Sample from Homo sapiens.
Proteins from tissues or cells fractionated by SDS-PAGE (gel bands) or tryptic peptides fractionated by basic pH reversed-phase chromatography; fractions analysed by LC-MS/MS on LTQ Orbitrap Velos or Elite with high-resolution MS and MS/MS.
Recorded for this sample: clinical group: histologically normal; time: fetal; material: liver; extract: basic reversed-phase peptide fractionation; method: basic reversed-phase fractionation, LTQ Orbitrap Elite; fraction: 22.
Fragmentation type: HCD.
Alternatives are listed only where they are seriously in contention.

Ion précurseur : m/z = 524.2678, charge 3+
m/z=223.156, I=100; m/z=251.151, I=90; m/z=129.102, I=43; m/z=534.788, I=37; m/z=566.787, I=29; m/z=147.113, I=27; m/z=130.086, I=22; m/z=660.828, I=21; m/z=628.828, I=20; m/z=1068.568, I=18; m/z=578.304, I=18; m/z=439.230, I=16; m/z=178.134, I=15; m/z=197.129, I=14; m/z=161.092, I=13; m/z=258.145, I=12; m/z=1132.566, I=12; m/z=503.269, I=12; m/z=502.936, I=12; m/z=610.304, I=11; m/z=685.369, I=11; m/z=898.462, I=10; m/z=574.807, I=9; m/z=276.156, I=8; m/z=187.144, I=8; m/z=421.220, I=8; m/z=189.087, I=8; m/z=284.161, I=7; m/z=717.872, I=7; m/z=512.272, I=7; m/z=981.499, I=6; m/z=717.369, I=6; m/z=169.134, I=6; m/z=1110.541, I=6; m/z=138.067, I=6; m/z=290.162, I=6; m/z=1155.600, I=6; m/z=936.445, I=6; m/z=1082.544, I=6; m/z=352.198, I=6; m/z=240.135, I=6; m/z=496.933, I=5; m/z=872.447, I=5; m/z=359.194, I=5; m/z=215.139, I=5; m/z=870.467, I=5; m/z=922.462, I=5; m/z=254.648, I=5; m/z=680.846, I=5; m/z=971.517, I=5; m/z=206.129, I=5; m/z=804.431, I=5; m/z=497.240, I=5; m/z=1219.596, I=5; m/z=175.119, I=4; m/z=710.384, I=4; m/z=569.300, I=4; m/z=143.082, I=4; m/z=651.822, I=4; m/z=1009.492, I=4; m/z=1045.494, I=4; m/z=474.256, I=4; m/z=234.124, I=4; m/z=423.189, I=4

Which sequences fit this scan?
HLTSPVVREEM(+15.99)EK (99%)

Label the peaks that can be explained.
y1-H2O+ (129.10); y1-NH3+ (130.09); y1+ (147.11); int TS-CO (161.09); int PV-CO (169.13); int LT-CO (187.14); int TS (189.09); int PV (197.13); int LT (215.14); a2+ (223.16); b2+ (251.15); y2-H2O+ (258.15); y2+ (276.16); int SPV (284.16); b3+ (352.20); y3-CH4SO+ (359.19); b4-H2O+ (421.22); y3+ (423.19); b4+ (439.23); p-CH4SO+++ (502.94); p-CH4SO+++ 13C (503.27); y9-CH4SO++ (534.79); y9++ (566.79); b10++ (574.81); y10-CH4SO++ (578.30); y10++ (610.30); y11-CH4SO++ (628.83); y11-H2O++ (651.82); y11++ (660.83); y12-CH4SO++ (685.37); int PVVREE (710.38); y12++ (717.37); y12++ 13C (717.87); y7-CH4SO+ (872.45); y7+ (936.45); y8-CH4SO+ (971.52); y9-CH4SO+ (1068.57); y9+ (1132.57); y10-CH4SO+ (1155.60); y10+ (1219.60)

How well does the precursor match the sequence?
m/z (calc) = 524.2680; error = -0.3 ppm.

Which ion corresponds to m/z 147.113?
At m/z 147.113 the ion is y1+, which denotes the last residue (K), charge 1+.